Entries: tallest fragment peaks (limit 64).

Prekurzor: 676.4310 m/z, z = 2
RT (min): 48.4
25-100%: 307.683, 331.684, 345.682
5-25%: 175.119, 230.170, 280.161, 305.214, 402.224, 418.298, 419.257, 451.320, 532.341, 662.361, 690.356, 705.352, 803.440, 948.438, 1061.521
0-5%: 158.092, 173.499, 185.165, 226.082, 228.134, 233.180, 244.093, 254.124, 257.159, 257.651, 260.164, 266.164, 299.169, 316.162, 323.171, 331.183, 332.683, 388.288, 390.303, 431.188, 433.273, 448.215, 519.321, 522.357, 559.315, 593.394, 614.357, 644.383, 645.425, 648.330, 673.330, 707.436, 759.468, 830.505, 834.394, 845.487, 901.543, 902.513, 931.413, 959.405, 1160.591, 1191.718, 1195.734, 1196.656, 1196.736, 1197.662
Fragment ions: tag ion (305.214), a1 (390.303), b1 (418.298), y1 (451.320), y2 (522.357), b2 (532.341), y3 (593.394), b3 (645.425), y4 (707.436), b4 (759.468), b5 (830.505), b6 (901.543)
Matches:
* (+304.21)-LNINAAK(+304.21) [0.90]
Modifications: a TMTpro tag on the N-terminus and a TMTpro tag on K7; Monoisotopic mass: 1350.8480 Da; Precursor mass error: -0.4 ppm; Organism: Rattus norvegicus; Measured neutral mass: 1350.847 Da

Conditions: Sampled organism(s): Rattus norvegicus. Sample details: material: whole brain. Protease: trypsin. The spectra come from Orbitrap Fusion, and fragmentation was by HCD.